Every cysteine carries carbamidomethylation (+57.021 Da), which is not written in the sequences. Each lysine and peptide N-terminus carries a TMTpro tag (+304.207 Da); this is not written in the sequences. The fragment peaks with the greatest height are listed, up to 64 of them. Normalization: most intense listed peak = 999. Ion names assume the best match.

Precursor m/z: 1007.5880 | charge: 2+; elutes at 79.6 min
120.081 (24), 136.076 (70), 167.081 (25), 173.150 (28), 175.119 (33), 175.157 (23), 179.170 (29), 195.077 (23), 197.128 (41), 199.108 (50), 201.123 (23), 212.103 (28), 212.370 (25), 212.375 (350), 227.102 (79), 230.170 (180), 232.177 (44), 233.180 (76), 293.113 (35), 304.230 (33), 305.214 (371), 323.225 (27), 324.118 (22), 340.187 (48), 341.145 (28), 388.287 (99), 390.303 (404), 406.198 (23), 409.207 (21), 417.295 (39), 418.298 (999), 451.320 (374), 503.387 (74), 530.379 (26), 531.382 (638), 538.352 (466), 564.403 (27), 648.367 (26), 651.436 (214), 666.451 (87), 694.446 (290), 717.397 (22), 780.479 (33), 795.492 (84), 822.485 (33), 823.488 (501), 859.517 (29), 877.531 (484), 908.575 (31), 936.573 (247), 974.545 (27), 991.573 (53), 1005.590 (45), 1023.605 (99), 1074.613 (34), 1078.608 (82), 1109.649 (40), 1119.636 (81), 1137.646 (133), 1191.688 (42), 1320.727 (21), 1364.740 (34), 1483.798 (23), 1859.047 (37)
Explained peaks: 451.320 y1 | 538.352 y2 | 651.436 y3 | 780.479 y4 | 877.531 y5 | 991.573 y6 | 1078.608 y7 | 1191.688 y8 | 1320.727 y9 | 1483.798 y10 | 418.298 b1 | 531.382 b2 | 694.446 b3 | 823.488 b4 | 936.573 b5 | 1023.605 b6 | 1137.646 b7 | 859.517 y5-H2O | 974.545 y6-NH3 | 1005.590 b6-H2O | 1119.636 b7-H2O | 390.303 a1 | 503.387 a2 | 666.451 a3 | 795.492 a4 | 908.575 a5 | 1109.649 a7 | 199.108 int PE-CO | 201.123 int LS | 212.103 int NP | 227.102 int PE | 293.113 int YE | 340.187 int PEI | 341.145 int NPE | 406.198 int LYE | 136.076 imm Y | 305.214 tag ion
Interpretation: LLYELSNPEISK, confident
Mods: only the fixed ones | Formula: C80[13C]14H154N16[15N]4O27 | Bond coverage: 11 of 11 | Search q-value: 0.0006 | From protein: DmX-like protein 1 (Dmxl1, A0A8I5ZU67) | Protein's organism: Rattus norvegicus | Precursor neutral mass: 2013.161 Da | Residues whose order the peaks leave open: none

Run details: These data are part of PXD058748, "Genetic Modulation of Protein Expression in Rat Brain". Organism(s): Rattus norvegicus. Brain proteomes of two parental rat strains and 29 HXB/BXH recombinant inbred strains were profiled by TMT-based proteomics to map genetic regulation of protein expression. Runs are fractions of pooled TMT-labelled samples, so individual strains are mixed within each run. Sample details: material: whole brain. Digest: trypsin. Spectra from Orbitrap Fusion, fragmentation method HCD.